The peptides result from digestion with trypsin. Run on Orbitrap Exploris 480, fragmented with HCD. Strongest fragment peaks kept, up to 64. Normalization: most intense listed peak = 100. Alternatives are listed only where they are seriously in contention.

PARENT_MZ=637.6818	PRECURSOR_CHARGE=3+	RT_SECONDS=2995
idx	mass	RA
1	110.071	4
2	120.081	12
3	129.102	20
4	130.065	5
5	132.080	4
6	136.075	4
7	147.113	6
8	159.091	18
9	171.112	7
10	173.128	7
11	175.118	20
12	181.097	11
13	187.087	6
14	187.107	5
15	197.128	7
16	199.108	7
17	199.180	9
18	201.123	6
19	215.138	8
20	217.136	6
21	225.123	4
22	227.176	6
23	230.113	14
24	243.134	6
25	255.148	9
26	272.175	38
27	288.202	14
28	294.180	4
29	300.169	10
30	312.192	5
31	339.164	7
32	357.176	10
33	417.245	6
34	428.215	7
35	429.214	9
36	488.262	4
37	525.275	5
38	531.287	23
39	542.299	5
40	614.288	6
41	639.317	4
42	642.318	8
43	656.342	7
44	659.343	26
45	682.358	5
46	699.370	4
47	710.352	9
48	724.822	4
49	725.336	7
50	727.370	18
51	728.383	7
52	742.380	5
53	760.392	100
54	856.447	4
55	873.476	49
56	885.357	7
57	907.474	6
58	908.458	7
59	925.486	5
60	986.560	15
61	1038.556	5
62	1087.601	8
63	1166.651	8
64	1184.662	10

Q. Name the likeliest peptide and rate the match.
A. WIELNAPTLITQNELR (0.99)

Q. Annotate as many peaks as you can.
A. 760.39 [y6], 873.48 [y7], 272.18 [a2], 659.34 [y5], 531.29 [y4], 175.12 [y1], 159.09 [imm(W)], 727.37 [b6], 986.56 [y8], 288.20 [y2], 230.11 [TQ internal], 181.10 [PT-H2O internal], 300.17 [b2], 357.18 [ELN internal], 1184.66 [y10], 199.18 [LI-CO internal], 710.35 [b6-NH3], 429.21 [b3], 1087.60 [y9], 215.14 [TL internal], 642.32 [y5-NH3], 1166.65 [y10-H2O], 908.46 [b8-NH3], 199.11 [PT internal], 339.16 [ELN-H2O internal], 171.11 [PT-CO internal], 428.22 [ELNA internal], 197.13 [TL-H2O internal], 656.34 [b5], 907.47 [b8-H2O], 417.25 [y3], 243.13 [IE internal], 227.18 [LI internal], 1038.56 [b9], 312.19 [PTL internal], 925.49 [b8], 742.38 [y6-H2O], 542.30 [b4], 225.12 [IE-H2O internal], 294.18 [PTL-H2O internal], 639.32 [b5-NH3], 856.45 [y7-NH3]

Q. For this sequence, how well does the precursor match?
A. By calculation the m/z is 637.6827, which means an error of -1.4 ppm.